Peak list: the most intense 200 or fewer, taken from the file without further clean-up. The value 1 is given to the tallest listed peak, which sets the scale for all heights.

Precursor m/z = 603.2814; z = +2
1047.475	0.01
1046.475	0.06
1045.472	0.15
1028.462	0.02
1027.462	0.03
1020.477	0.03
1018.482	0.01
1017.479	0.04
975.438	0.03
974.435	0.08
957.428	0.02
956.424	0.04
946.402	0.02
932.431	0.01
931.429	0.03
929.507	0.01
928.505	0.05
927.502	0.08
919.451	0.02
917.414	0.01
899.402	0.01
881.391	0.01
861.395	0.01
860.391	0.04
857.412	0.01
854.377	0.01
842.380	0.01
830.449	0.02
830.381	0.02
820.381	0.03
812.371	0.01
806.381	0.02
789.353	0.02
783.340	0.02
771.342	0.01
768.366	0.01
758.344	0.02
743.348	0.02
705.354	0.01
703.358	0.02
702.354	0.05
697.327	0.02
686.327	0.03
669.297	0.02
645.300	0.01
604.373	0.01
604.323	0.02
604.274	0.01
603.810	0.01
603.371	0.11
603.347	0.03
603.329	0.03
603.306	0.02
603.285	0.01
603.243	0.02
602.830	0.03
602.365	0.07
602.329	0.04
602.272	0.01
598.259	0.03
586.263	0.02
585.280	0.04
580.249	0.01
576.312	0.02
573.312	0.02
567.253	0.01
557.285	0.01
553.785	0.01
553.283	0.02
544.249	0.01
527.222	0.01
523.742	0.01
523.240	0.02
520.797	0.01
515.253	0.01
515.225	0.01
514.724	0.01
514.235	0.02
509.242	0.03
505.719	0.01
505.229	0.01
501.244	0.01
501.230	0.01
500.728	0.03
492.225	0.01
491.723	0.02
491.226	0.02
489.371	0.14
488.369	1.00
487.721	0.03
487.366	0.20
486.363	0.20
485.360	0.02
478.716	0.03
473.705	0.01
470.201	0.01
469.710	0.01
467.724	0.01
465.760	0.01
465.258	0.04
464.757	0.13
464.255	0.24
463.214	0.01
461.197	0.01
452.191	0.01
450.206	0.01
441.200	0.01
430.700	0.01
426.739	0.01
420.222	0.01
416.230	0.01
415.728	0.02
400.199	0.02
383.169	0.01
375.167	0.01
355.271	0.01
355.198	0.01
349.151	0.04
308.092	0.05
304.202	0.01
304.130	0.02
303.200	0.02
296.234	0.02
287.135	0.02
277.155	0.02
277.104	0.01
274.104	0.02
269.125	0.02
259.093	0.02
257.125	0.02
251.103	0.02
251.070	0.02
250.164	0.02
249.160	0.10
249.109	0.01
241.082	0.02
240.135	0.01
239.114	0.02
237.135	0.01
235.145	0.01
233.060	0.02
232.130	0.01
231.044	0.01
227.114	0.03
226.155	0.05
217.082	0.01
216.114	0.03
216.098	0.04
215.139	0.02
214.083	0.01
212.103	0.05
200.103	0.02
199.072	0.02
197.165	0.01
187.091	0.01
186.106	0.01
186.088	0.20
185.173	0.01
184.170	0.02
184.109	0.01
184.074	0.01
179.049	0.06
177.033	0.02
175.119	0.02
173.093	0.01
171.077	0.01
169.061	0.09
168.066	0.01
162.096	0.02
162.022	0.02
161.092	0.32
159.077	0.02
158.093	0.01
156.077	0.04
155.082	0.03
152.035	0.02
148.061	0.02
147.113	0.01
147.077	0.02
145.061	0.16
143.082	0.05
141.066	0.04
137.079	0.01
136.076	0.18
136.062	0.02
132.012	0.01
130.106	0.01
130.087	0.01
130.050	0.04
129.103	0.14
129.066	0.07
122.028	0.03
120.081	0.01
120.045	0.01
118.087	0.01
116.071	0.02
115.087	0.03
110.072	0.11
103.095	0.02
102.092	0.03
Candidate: GQYVHTGSSGAAA (99%)
Formula: C50H76N16O19
Error: +0.8 ppm
Matched intensity: 28%
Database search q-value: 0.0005
Neutral mass: 1204.548 Da
Order not shown by the fragments: G1-Q2
Ion assignments:
161.092  y2
186.088  b2
136.076  immonium Y
1045.472  b11
110.072  immonium H
169.061  b2-NH3
974.435  b10
1046.475  b11 M+1
143.082  y2-H2O
349.151  b3
1017.479  a11
585.280  b5
956.424  b10-H2O
216.098  int. SGA
1027.462  b11-H2O
686.327  b6
975.438  b10 M+1
478.716  b10-H2O++
1020.477  y11
487.721  b10++
830.381  b8
514.235  b11-H2O++
523.240  b11++
287.135  int. SGAA
200.103  int. GAA
957.428  b10-H2O M+1
669.297  b6-NH3
743.348  b7
400.199  int. YVH
758.344  y9
162.096  y2 M+1
1028.462  b11-H2O M+1
917.414  b9
899.402  b9-H2O
1018.482  a11 M+1
137.079  immonium Y M+1
557.285  a5
158.093  a2
1047.475  b11 M+2
383.169  int. HTGS
812.371  b8-H2O
450.206  b9-H2O++
857.412  y10
523.742  b11++ M+1
463.214  y6
187.091  b2 M+1
501.244  int. YVHT
514.724  b11-NH3++
515.225  b11-NH3++ M+1
603.285  precursor++
232.130  y3

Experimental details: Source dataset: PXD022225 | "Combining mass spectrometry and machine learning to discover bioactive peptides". Origin (species): Mus musculus. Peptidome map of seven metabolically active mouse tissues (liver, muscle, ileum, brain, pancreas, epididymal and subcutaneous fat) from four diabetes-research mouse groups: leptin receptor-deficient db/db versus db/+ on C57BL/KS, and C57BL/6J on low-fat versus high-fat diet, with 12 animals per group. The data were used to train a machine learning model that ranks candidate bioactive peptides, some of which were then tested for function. Sample conditions: material: liver; strain: C57BL/KS; genotype: Lepr db/+; health: lean control; time: age 15 weeks. The peptides went into the measurement without being digested by a protease. The peptide ions were fragmented by HCD.